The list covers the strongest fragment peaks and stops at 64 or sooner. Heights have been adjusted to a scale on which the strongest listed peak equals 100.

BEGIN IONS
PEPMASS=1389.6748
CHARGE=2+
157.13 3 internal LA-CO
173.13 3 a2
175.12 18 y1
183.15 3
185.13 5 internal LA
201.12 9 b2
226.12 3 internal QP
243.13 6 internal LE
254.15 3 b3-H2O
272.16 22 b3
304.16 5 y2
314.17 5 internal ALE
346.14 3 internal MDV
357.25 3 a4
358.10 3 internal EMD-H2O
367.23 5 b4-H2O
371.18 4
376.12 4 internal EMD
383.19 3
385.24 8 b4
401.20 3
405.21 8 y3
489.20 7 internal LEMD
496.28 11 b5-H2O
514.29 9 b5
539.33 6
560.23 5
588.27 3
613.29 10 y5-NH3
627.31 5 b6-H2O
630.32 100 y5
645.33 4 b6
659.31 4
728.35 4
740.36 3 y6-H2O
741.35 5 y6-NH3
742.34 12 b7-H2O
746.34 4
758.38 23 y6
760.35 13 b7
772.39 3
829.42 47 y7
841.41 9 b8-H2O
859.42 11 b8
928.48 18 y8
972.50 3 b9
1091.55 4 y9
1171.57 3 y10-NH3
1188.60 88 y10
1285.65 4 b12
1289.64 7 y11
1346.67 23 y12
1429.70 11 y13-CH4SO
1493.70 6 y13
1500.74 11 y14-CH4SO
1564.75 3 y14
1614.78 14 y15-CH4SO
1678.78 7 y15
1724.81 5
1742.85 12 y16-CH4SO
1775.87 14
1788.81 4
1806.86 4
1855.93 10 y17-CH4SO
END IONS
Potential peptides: {"SLALEMDVIQNAM[+15.9949]GTPYVAQPQTER": 0.99}
Modifications: oxidation on M13 | Chemical formula: C118H192N32O41S2 | Precursor error: -0.5 ppm | Share of listed intensity explained: 90% | Bond coverage: 22 of 24 | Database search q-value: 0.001 | Observed mass: 2777.335 Da | Residues whose order the peaks leave open: S1-L2, P21-Q22

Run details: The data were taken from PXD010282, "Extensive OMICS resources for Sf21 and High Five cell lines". Organisms in this study: Spodoptera frugiperda and Trichoplusia ni. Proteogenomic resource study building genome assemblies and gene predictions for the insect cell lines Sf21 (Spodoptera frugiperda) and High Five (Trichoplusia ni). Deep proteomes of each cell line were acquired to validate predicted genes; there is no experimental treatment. The sample: strain: Sf21; material: cells; extract: tryptic peptides, high pH reversed-phase prefractionated; method: MaxQuant Andromeda peak list, HCD FTMS. Cleaved with trypsin. Fragment peaks have been charge-reduced to 1+ wherever their charge could be determined.